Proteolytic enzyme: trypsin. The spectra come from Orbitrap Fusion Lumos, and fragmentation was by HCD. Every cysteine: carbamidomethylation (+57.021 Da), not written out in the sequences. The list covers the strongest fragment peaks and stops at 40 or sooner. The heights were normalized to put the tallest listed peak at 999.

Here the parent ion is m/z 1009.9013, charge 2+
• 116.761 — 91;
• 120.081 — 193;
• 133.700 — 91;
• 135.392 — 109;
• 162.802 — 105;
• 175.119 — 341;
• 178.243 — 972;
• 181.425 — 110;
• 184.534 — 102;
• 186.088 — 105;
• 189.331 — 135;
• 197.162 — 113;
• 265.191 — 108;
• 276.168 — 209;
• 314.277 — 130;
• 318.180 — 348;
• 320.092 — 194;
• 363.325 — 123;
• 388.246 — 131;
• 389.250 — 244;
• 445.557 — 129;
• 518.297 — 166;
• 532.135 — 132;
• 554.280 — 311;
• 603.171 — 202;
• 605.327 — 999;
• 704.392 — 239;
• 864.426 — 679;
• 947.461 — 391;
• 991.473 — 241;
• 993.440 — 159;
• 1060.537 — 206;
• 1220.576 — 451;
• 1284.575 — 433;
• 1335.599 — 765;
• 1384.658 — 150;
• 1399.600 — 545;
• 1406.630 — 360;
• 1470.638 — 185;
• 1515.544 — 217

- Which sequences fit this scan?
    DGM(+15.99)DNADCIM(+15.99)CVSELTR | 0.99

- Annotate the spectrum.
  175.119 is y1; 186.088 is internal-NA; 276.168 is y2; 320.092 is b3; 389.250 is y3; 518.297 is y4; 532.135 is b5-NH3; 603.171 is b6-NH3; 605.327 is y5; 704.392 is y6; 864.426 is y7; 947.461 is y8-CH4SO; 993.440 is y8-H2O; 1220.576 is y10-CH4SO; 1284.575 is y10; 1335.599 is y11-CH4SO; 1399.600 is y11; 1470.638 is y12

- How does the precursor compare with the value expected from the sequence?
  Compared with the calculated m/z (1009.8998), the error amounts to +1.5 ppm.